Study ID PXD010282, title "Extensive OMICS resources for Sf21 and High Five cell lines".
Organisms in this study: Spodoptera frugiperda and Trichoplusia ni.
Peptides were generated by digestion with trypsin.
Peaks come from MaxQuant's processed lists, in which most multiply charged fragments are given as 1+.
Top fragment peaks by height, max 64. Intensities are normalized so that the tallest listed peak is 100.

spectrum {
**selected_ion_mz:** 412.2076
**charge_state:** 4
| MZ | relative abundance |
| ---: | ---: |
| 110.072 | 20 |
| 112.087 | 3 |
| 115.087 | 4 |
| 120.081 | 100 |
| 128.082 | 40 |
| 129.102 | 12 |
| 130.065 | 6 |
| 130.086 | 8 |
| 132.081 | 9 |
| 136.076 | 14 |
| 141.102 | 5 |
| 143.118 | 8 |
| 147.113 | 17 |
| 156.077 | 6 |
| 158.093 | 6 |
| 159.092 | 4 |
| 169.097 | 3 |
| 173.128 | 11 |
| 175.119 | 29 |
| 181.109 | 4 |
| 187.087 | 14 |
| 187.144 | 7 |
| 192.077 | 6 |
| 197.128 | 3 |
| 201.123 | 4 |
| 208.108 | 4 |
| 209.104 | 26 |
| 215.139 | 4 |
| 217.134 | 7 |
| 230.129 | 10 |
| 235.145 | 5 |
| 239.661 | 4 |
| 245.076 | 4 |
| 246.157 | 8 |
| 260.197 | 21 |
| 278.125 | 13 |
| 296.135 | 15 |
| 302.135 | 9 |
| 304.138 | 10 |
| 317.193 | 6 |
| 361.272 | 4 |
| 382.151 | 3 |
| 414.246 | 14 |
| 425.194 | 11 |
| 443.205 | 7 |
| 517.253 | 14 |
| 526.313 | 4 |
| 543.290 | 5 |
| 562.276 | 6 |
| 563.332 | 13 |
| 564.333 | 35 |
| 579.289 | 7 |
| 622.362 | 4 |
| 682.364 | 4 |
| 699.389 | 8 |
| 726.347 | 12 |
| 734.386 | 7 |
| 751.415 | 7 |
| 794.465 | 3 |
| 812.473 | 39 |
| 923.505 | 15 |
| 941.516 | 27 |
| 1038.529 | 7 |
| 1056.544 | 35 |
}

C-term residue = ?
It is arginine (R).

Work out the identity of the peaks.
175.119 is y1, 246.157 is y2, 317.193 is y3, 414.246 is y4, 543.290 is y5, 699.389 is y6, 812.473 is y7, 941.516 is y8, 1056.544 is y9, 209.104 is b2, 296.135 is b3, 443.205 is b4, 158.093 is y1-NH3, 682.364 is y6-NH3, 794.465 is y7-H2O, 923.505 is y8-H2O, 1038.529 is y9-H2O, 278.125 is b3-H2O, 425.194 is b4-H2O, 181.109 is a2, 141.102 is internal PA-CO, 169.097 is internal PA, 245.076 is internal DE, 110.072 is imm. H, 112.087 is imm. R-NH3, 120.081 is imm. F

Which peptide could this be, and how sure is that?
AHSFFDELREPAAR
Chance of being right: 0.99
Close rivals: none